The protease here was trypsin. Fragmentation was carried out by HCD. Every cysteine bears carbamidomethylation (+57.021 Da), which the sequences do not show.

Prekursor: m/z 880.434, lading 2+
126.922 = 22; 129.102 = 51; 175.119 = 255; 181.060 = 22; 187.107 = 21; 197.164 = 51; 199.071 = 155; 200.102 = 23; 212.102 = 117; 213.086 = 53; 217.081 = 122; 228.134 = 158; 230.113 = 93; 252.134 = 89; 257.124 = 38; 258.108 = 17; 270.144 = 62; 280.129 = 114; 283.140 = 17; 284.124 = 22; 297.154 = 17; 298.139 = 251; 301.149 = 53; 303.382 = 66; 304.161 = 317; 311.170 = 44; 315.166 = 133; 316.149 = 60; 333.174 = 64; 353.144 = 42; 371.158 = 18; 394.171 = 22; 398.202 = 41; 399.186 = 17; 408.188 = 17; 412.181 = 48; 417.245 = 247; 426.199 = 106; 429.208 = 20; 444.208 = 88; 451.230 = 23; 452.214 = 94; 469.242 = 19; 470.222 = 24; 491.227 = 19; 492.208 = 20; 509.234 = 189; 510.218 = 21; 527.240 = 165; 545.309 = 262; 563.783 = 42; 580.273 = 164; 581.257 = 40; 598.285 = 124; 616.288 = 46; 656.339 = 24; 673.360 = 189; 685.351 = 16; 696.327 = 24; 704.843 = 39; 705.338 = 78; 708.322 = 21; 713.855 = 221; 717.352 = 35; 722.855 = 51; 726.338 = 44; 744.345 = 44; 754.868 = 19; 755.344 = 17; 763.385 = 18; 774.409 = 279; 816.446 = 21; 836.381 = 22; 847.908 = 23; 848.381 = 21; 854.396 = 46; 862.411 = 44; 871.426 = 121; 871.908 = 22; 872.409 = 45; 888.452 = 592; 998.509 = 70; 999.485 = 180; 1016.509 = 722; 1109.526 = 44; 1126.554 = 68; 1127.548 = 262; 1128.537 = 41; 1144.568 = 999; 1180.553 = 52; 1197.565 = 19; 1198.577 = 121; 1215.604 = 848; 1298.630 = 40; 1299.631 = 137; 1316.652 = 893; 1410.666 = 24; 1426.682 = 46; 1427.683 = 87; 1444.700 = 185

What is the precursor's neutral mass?
Evaluating 2 × (m/z − 1.00728) gives 1758.853 Da.

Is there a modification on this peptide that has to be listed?
Negative.

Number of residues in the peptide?
Number of residues: 15.

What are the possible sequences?
ESVQTAQQNTQQIER
Reliability: firm, 99%
Alternatives: none close

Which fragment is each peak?
mz,ion
175.119,y1
187.107,int(SV)
199.071,b2-H2O
200.102,int(AQ)
212.102,int(QT-H2O)
217.081,b2
228.134,int(VQ)
230.113,int(QT)
257.124,int(QQ)
283.140,int(QTA-H2O)
297.154,int(SVQ-H2O)
298.139,b3-H2O
301.149,int(QTA)
304.161,y2
315.166,int(SVQ)
316.149,b3
417.245,y3
426.199,b4-H2O
429.208,int(QTAQ)
444.208,b4
527.240,b5-H2O
563.783,y9-H2O^2+
598.285,b6-H2O
616.288,b6
656.339,y5-NH3
673.360,y5
713.855,y12-H2O^2+
722.855,y12^2+
726.338,b7-H2O
744.345,b7
763.385,y13-H2O^2+
774.409,y6
854.396,b8-H2O
871.426,precursor-H2O^2+
872.409,b8
888.452,y7
999.485,y8-NH3
1016.509,y8
1126.554,y9-H2O
1127.548,y9-NH3
1144.568,y9
1198.577,y10-NH3
1215.604,y10
1299.631,y11-NH3
1316.652,y11
1427.683,y12-NH3
1444.700,y12